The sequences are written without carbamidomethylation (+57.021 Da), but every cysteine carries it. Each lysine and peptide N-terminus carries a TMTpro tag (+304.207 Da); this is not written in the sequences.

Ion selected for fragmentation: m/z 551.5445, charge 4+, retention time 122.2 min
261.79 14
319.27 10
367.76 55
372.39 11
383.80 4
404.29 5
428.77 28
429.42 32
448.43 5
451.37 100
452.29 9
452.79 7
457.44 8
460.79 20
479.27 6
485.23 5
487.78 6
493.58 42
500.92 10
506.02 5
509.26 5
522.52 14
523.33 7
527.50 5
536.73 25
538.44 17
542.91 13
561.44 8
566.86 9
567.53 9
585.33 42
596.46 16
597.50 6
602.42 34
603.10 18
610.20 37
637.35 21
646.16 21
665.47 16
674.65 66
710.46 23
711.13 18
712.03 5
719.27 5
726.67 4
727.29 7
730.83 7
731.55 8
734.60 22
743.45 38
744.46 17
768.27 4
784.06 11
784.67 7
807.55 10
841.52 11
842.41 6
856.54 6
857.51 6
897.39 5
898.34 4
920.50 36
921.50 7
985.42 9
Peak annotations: y(2)++ (261.79); y(3)++ (319.27); y(4)++ (383.80); y(1) (451.37); y(1) 13C (452.29); y(5)++ (457.44); y(6)++ (500.92); y(2) (522.52); y(7)++ (536.73); b(7)++ (566.86); b(3) (596.46); b(3) 13C (597.50); b(8)++ (602.42); y(8)++ (610.20); y(3) (637.35); b(9)++ (646.16); y(9)-H2O++ (665.47); y(9)++ (674.65); b(10)-H2O++ (710.46); y(10)++ (730.83); b(4) (743.45); b(4) 13C (744.46); b(11)++ (784.06); b(12)++ (841.52); b(5) (856.54); b(6) (985.42)
Suggested sequence: GYAFIEFASFEDAK
Certainty: confident
PTMs: only the fixed ones | Theoretical neutral mass: 2202.1494 Da | Error: -0.2 ppm | Cleavages seen: 11 of 13 | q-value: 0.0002 | Taxon: Mus musculus

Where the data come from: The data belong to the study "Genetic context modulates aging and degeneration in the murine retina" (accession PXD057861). The biological source of the sample is Mus musculus. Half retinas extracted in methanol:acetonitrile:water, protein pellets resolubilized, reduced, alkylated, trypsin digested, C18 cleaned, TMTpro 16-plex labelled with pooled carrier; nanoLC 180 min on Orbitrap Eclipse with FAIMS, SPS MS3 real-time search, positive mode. The digest was prepared with trypsin. The measurements used Orbitrap Eclipse as the mass spectrometer and CID for fragmentation. Low-resolution MS/MS; allow 0.5 m/z on fragment masses.